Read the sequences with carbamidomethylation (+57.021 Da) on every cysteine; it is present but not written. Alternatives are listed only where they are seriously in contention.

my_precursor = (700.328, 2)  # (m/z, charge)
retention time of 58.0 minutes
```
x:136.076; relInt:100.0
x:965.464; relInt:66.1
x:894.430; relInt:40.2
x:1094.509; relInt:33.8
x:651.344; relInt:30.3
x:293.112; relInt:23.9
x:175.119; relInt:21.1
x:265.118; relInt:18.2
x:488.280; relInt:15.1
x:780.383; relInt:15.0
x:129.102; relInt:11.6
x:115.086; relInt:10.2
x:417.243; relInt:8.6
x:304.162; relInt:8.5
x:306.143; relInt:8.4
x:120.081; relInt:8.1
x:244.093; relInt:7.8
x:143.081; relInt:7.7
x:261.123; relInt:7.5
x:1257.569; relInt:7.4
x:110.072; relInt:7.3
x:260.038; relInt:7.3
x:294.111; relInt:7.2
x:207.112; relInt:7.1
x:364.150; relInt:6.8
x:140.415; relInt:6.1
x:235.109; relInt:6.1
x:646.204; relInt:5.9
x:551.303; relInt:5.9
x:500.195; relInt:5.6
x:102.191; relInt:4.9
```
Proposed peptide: AAYEANEYAIER
Est. probability: 0.99
Other contenders: none found
Chemical formula: C61H90N16O22; Matched intensity: 83%; Bonds covered: 10 of 11; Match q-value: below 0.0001; From protein: Molybdenum cofactor biosynthesis protein MoaE (BATR1942_04915, A0ABM5LVQ2); Residues whose order the peaks leave open: none
Fragment assignments:
  175.119 y1
  304.162 y2
  417.243 y3
  488.280 y4
  651.344 y5
  780.383 y6
  894.430 y7
  965.464 y8
  1094.509 y9
  1257.569 y10
  143.081 b2
  306.143 b3
  115.086 a2
  244.093 internal NE
  265.118 internal YE-CO
  293.112 internal YE
  364.150 internal AYE
  136.076 immonium Y

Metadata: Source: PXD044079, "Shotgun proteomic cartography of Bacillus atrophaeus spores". The biological source of the sample is Bacillus atrophaeus ATCC 9372. Sample conditions: strain: ATCC 9372; material: spores; extract: SDS-PAGE single band, trypsin digest. enzyme=trypsin. Mass spectrometer used: Q Exactive HF.